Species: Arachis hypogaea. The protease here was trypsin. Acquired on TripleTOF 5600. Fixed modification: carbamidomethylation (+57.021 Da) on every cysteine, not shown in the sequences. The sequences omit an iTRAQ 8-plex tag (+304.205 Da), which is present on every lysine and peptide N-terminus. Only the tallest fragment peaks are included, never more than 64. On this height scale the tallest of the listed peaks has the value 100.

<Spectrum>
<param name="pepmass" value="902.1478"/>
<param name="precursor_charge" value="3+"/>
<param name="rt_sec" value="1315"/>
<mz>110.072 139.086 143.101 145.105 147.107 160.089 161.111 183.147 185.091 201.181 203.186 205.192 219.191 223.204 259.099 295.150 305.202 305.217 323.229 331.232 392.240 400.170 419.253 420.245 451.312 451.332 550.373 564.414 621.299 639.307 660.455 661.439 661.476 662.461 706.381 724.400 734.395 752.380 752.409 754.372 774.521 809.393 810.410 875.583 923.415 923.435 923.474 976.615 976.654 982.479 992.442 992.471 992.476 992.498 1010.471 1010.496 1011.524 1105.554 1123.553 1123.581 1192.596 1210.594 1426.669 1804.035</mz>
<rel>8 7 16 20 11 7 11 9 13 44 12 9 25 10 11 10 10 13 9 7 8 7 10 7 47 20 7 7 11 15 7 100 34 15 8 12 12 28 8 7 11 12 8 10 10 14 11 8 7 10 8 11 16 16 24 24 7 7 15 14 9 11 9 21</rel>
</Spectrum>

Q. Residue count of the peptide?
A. Number of residues: 21.

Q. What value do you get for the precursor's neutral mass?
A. 2703.422 Da, where the mass equals 3 times (m/z − 1.00728).

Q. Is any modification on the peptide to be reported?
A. No, none to report.

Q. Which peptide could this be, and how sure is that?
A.
- SCSIGNSISTDSSGATTIPLK 0.99

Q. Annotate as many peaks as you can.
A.
ion	m/z
y1+	451.31
y3++	331.23
y5+	875.58
y6+	976.65
b1+	392.24
b3+	639.31
b4+	752.38
b6+	923.47
b7+	1010.50
b8+	1123.58
b9+	1210.59
b11+	1426.67
b3-H2O+	621.30
b4-H2O+	734.40
b7-H2O+	992.48
b8-H2O+	1105.55
b9-H2O+	1192.60
a4+	724.40

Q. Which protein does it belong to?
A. Phytocyanin domain-containing protein (Ahy_A07g033470, A0A445C9B0), residues 75 to 95.